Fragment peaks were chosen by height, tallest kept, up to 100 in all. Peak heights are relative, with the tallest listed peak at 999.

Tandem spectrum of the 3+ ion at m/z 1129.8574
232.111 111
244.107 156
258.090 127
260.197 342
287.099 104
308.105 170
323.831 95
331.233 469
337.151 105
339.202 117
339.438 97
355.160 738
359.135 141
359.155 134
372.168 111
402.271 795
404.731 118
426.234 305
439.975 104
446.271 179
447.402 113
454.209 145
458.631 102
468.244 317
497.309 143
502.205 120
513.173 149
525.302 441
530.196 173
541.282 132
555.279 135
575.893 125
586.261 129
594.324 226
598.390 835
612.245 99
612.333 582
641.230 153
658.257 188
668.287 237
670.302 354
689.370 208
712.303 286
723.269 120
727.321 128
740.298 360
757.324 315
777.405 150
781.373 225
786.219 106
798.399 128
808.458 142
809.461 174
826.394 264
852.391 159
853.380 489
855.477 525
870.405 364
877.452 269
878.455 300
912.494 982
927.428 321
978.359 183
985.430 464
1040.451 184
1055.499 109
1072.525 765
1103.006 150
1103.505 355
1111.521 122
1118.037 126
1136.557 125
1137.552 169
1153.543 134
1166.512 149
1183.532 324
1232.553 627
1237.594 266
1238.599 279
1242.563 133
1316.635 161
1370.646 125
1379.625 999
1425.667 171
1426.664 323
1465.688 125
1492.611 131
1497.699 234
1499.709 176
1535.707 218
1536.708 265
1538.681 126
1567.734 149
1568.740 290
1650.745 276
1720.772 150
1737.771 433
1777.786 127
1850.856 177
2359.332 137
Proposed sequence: GNDGWQVLDPTPQELSDGVFC[Carbamidomethyl]C[Carbamidomethyl]GPC[Carbamidomethyl]PVAAIK
Probability: 0.99
Modifications: carbamidomethylation on C21, carbamidomethylation on C22 and carbamidomethylation on C25 | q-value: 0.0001 | Neutral mass: 3386.550 Da
Explained peaks: 244.107 (int(GW)); 258.090 (int(PC[Carbamidomethyl])); 260.197 (y2); 287.099 (b3); 308.105 (int(FC[Carbamidomethyl])); 331.233 (y3); 337.151 (int(PQE-H2O)); 339.202 (int(PVAA)); 355.160 (int(PQE)); 359.135 (int(DGW)); 359.155 (int(SDGV)); 372.168 (int(GWQ)); 402.271 (y4); 454.209 (int(PC[Carbamidomethyl]PV)); 468.244 (int(PQEL)); 502.205 (a5); 513.173 (b5-NH3); 530.196 (b5); 555.279 (int(PQELS)); 598.390 (y6); 641.230 (b6-NH3); 658.257 (b6); 670.302 (int(PQELSD)); 740.298 (b7-NH3); 757.324 (b7); 852.391 (b8-H2O); 853.380 (b8-NH3); 855.477 (y8); 870.405 (b8); 912.494 (y9); 985.430 (b9); 1055.499 (y10-NH3); 1072.525 (y10); 1103.006 (y20²⁺); 1103.505 (y20²⁺ isotope); 1153.543 (y21²⁺); 1166.512 (b11-NH3); 1183.532 (b11); 1232.553 (y11); 1379.625 (y12); 1535.707 (y14); 1536.708 (y14 isotope); 1720.772 (b16-NH3); 1737.771 (y16); 1850.856 (y17)

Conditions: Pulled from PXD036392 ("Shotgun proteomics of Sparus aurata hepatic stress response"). This sample is of Sparus aurata origin. Experimental condition: material: liver; trial: net handling; time: 45 days. Cleaved with trypsin. Instrument used: Q Exactive.